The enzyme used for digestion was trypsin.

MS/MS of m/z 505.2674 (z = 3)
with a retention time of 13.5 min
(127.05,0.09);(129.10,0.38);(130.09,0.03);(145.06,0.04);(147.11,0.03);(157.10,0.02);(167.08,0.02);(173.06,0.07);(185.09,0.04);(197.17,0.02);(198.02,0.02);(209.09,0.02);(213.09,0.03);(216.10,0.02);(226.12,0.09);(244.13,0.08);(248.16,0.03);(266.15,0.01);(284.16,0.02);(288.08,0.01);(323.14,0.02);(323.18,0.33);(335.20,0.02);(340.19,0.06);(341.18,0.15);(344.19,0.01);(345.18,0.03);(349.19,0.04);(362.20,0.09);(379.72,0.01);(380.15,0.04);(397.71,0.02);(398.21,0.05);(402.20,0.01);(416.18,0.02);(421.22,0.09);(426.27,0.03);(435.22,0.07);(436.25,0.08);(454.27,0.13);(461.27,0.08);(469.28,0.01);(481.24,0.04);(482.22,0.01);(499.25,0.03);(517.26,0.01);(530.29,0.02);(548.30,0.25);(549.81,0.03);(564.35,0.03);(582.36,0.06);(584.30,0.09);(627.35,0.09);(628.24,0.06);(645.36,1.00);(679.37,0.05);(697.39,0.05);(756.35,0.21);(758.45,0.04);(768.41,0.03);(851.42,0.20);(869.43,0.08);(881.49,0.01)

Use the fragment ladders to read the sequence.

The neutral mass calculated from the precursor m/z 505.2674 and charge 3+ is 1512.780 Da.

The y series is read from the C-terminus and starts from water plus a proton (19.018):
y1 147.11: +128.09 = K
y2 248.16: +101.05 = T
y3 362.20: +114.04 = N
y4 461.27: +99.07 = V
y5 548.30: +87.03 = S
y6 645.36: +97.06 = P
y7 758.45: +113.09 = L/I
Remaining mass between the last y ion and MH+: 755.34 = residues not identified by this step

With a proton (1.007) as the starting point, the b ladder from the N-terminus reads:
b2 173.06: +172.05 = a mass that would fit D + G
b3 288.08: +115.02 = D
b4 416.18: +128.10 = K
b? 756.35: +340.17 = residues not identified by this step
b? 869.43: +113.08 = L/I

Result: [gap 172.05]DK[gap 340.17]LPSVNTK, incomplete where a mass is shown. Any L could be I.

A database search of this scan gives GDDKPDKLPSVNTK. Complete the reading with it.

172.05 Da is GD, whose residues add up to 172.048.
340.17 Da is PDK, whose residues add up to 340.175.
The peptide's calculated mass is 1512.778 Da.

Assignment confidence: secure, 99%
Interpreted peaks: 129.10 = y1-H2O, 130.09 = y1-NH3, 145.06 = a2, 147.11 = y1, 157.10 = int. PS-CO, 167.08 = int. PS-H2O, 173.06 = b2, 185.09 = int. PS, 213.09 = int. PD, 216.10 = int. NT, 244.13 = int. DK, 248.16 = y2, 266.15 = int. PSV-H2O, 284.16 = int. PSV, 288.08 = b3, 323.18 = y6++, 341.18 = int. DKP, 344.19 = y3-H2O, 345.18 = y3-NH3, 362.20 = y3, 379.72 = y7++, 402.20 = int. SVNT, 416.18 = b4, 426.27 = int. KLPS, 435.22 = b8++, 454.27 = int. PDKL, 461.27 = y4, 469.28 = int. KPDK, 499.25 = int. PSVNT, 530.29 = y5-H2O, 548.30 = y5, 549.81 = y10++, 627.35 = y6-H2O, 645.36 = y6, 756.35 = b7, 758.45 = y7, 851.42 = b8-H2O, 869.43 = b8